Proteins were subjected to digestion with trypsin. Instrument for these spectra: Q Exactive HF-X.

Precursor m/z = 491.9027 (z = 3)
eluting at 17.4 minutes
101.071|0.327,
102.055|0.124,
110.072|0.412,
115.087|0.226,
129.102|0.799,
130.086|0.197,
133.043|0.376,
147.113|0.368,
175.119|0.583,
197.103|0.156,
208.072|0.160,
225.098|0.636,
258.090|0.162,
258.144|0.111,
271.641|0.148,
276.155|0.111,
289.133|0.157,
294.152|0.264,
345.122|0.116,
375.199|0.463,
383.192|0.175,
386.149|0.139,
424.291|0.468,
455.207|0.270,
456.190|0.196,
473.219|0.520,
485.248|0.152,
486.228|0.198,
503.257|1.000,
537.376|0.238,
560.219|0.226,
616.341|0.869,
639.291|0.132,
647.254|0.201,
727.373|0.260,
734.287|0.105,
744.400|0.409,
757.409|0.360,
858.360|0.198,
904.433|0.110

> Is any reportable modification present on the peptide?
Yes, modified as follows: carbamidomethylation on C2 and carbamidomethylation on C6.

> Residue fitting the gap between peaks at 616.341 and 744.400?
Observed 128.059, residue mass 128.059, matched to glutamine (Q).

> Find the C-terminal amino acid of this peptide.
R (arginine).

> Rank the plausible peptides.
KC[+57.0215]PSPC[+57.0215]QLQAER
Confidence: 99%
Could also be: n/a

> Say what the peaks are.
503.257: y4 | 616.341: y5 | 175.119: y1 | 473.219: b4 | 375.199: y3 | 744.400: y6 | 133.043: immonium C(cam) | 101.071: immonium Q | 455.207: b4-H2O | 727.373: y6-NH3 | 858.360: b7 | 486.228: b8++ | 456.190: b4-NH3 | 258.090: internal C[+57.0215]P | 289.133: b2 | 485.248: y4-H2O | 386.149: internal PC[+57.0215]Q | 102.055: immonium E | 345.122: internal C[+57.0215]PS | 904.433: y7